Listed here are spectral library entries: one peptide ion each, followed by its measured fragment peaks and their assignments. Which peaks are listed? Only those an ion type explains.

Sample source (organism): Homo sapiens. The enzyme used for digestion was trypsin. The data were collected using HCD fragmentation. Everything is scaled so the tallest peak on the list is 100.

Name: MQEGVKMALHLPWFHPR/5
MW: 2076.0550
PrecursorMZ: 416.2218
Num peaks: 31
110.0723 100 imm H
120.0818 26 imm F
159.0926 11 imm W
175.1202 23 y1
205.1205 6 y3²⁺
223.1569 13 int LH-CO
243.0815 5 b2-NH3
251.1521 20 int LH
255.1455 9 y2-NH3
256.1465 26 int PW-CO
260.1081 9 b2
272.1736 76 y2
280.4828 6 y6³⁺
284.1410 32 int PW
322.1892 6 int ALH
363.1801 7 y5-NH3²⁺
363.8646 9 y8³⁺
371.6943 7 y5²⁺
409.2336 43 y3
420.2221 73 y6²⁺
425.2360 5 y10³⁺
431.2092 7 int PWF
444.2668 13 int KMAL
453.2304 4 int MALH
476.7628 13 y7²⁺
556.3028 68 y4
742.3834 43 y5
839.4375 65 y6
875.4232 4 b8
952.5216 7 y7
988.5013 6 b9
Reliability: 99%